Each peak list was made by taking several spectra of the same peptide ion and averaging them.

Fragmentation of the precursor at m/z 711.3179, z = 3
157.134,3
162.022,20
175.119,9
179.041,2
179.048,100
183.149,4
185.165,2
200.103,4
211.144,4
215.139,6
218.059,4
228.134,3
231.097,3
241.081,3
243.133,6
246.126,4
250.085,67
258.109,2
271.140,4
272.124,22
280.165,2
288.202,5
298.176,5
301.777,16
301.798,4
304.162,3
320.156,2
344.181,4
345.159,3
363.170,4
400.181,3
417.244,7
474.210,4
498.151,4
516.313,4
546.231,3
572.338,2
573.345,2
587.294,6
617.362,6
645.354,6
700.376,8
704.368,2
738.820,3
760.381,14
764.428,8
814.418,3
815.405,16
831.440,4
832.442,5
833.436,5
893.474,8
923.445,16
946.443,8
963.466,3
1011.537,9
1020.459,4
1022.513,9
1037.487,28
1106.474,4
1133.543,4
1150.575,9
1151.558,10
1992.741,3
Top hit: QPQHILDMC[Carbamidomethyl]TGSGC[Carbamidomethyl]IAIAC[Carbamidomethyl] (prob. 90%)
PTMs: carbamidomethylation on C9, carbamidomethylation on C14 and carbamidomethylation on C19
Molecular formula: C86H142N26O29S4
Calculated mass: 2130.9319 Da
Matched intensity: 44%
Protein match: Ribosomal protein uL3 glutamine methyltransferase (prmB, P39199)
Protein positions: 132-150
Taxon: Escherichia coli
Order taken from the database: Q1-H4, I5-D7, C9-A16
Fragment ions: 179.048 y1, 250.085 y2, 815.405 b7-NH3, 946.443 b8-NH3, 700.376 b6-NH3, 587.294 b5-NH3, 832.442 b7, 363.170 y3, 1106.474 b9-NH3, 218.059 int. GC[Carbamidomethyl], 474.210 b4-NH3, 246.126 b4²⁺, 963.466 b8, 814.418 b7-H2O, 345.159 y3-H2O, 704.368 int. PQHILD

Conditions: Taxon: Escherichia coli. Frag. method: HCD.